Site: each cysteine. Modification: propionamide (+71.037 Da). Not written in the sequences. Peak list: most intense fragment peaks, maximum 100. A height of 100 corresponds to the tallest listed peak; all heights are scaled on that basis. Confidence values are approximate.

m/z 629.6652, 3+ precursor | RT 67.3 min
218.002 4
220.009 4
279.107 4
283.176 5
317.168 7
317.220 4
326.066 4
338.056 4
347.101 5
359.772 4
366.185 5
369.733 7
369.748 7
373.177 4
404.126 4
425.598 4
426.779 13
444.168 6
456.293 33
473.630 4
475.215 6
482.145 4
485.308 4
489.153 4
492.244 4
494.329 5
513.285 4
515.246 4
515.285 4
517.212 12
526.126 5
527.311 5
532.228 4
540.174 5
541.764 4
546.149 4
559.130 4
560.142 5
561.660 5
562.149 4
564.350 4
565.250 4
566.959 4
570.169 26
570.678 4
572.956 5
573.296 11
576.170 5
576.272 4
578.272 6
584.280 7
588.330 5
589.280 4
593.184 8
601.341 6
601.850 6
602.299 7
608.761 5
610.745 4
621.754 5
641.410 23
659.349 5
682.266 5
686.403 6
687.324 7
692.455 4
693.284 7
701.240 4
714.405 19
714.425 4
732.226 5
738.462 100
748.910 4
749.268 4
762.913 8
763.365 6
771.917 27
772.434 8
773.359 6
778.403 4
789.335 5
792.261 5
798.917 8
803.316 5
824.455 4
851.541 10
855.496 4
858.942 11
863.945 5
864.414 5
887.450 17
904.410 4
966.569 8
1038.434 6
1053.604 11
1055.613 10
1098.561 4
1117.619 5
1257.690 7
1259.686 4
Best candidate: LGCN(deam)GLGFSDLPGKPLAR
ID confidence: near certain, 99%
Also possible: none found
Modifications: deamidation on N4
Chemical formula: C83H135N23O25S
Calculated monoisotopic mass: 1885.9720 Da
Bonds covered: 12 of 17
Taxon: Homo sapiens
Measured neutral mass: 1885.974 Da
Order taken from the database: G7-F8, G13-K14, P15-R18
Fragment ions: y4+ = 456.293, y6+ = 641.410, y7+ = 738.462, y7++ = 369.733, y8+ = 851.541, y9+ = 966.569, y10+ = 1053.604, y10++ = 527.311, y12+ = 1257.690, y14++ = 714.405, y15++ = 771.917, y16++ = 858.942, y17++ = 887.450, b5+ = 517.212, y15-H2O++ = 762.913, a3+ = 317.168, internal-PGK = 283.176, internal-GCN(deam) = 347.101, internal-GCN(deam)G = 404.126, internal-PGKPLA = 564.350

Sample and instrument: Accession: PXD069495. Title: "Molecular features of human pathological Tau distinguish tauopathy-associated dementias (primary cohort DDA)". Organism of origin: Homo sapiens. The sample: material: cerebral cortex; clinical group: chronic traumatic encephalopathy; extract: sarkosyl-insoluble fraction. Digestion protease: trypsin. Analysis was carried out on timsTOF Pro.